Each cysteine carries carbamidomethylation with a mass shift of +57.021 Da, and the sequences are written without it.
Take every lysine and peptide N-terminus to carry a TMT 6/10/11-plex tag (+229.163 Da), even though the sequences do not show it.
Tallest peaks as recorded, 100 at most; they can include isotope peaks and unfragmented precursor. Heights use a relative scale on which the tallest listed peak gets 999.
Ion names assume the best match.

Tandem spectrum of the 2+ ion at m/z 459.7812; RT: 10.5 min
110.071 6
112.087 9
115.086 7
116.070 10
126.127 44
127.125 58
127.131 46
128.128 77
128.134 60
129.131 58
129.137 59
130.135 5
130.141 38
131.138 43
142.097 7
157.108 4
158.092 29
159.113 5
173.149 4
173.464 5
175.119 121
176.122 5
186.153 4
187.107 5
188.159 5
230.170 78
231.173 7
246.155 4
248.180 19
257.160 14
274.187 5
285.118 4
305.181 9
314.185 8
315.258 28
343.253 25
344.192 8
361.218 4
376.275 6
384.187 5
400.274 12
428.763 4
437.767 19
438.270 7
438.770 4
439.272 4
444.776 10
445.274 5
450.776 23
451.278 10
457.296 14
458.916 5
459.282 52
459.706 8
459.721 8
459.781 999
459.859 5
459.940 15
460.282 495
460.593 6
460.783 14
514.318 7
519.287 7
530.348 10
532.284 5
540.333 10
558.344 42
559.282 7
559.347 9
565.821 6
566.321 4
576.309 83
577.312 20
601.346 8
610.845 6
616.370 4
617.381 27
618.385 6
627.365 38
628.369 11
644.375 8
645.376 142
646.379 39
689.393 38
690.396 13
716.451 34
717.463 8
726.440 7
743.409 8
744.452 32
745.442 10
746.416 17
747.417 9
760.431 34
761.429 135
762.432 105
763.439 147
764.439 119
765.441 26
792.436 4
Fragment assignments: 459.781 p++, 460.282 p++ isotope, 645.376 b5+, 175.119 y1+, 576.309 y6+, 230.170 tag ion, 128.128 tag reporter, 128.134 tag reporter, 129.137 tag reporter, 127.125 tag reporter, 129.131 tag reporter, 127.131 tag reporter, 126.127 tag reporter, 131.138 tag reporter, 558.344 b4+, 646.379 b5+ isotope, 627.365 b5-H2O+, 130.141 tag reporter, 158.092 y1-NH3+, 315.258 a1+, 617.381 a5+, 343.253 b1+, 450.776 p-H2O++, 577.312 y6+ isotope, 457.296 b3+, 460.783 p++ 2nd isotope, 257.160 y2-NH3+, 400.274 b2+, 628.369 b5-H2O+ isotope, 451.278 p-H2O++ isotope, 530.348 a4+, 540.333 b4-H2O+, 559.347 b4+ isotope, 112.087 imm R-NH3, 344.192 y3-NH3+, 519.287 y5+, 726.440 b6-H2O+, 231.173 tag ion isotope, 559.282 y6-NH3+, 618.385 a5+ isotope, 274.187 y2+, 187.107 int SV, 176.122 y1+ isotope, 130.135 tag reporter, 159.113 int SV-CO, 361.218 y3+, 157.108 y1-H2O+
Candidates: {"IGGTSVR": "99%"}
Elemental formula: C36[13C]4H72N11[15N]O12
Matched intensity: 73%
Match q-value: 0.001
Protein: ATP-dependent RNA helicase eIF4A (CTHT_0067210, G0SGQ7)
Residues: 127-133
Precursor neutral mass: 917.548 Da
Order not fixed by the main ion series: none

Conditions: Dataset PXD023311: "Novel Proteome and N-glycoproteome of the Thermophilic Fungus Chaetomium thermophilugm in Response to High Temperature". Organism(s): Thermochaetoides thermophila. The study asks how the thermophilic fungus Chaetomium thermophilum adapts to high temperature. Mycelia grown for 3 days at the minimum, optimum and maximum growth temperatures (30, 50 and 55 °C) were compared by TMT-labelled quantitative proteomics and HILIC-enriched N-glycoproteomics. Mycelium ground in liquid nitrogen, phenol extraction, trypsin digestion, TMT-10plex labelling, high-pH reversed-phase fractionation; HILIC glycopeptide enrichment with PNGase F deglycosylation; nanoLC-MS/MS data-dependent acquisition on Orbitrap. Proteins were cut into peptides with trypsin. Note that the data were acquired on Q Exactive Plus with HCD fragmentation.